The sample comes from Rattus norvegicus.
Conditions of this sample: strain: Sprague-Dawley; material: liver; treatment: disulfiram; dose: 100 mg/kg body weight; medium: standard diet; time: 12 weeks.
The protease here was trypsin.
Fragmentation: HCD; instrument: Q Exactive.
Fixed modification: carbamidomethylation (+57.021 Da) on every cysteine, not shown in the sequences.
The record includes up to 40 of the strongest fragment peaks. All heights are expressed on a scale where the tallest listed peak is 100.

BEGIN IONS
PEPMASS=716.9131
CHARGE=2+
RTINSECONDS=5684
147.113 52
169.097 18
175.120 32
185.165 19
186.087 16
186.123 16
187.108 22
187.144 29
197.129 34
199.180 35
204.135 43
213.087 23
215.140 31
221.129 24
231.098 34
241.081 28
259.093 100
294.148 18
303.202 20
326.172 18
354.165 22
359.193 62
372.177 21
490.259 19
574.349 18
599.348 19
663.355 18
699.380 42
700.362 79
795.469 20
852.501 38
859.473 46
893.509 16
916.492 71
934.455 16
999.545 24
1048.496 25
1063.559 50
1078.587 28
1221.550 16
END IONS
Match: ILQGQGYVTGLVGK
Assignment confidence: 90%
Alternative assignments: none in contention
Calculated monoisotopic mass: 1431.8086 Da | Share of listed intensity explained: 23% | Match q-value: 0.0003 | Source protein: Steryl-sulfatase (Arsl, Q32KK0) | Position in protein: 129-142 | Species: Rattus norvegicus | Precursor neutral mass: 1431.812 Da | Stretches of unproven order: I1-Q3, G4-Q5, G6-V8, T9-L11
Annotated peaks: 147.113 -> y1 | 859.473 -> b8 | 204.135 -> y2 | 199.180 -> a2 | 1078.587 -> y11 | 187.108 -> y2-NH3 | 303.202 -> y3 | 574.349 -> y6 | 893.509 -> y9 | 186.123 -> y2-H2O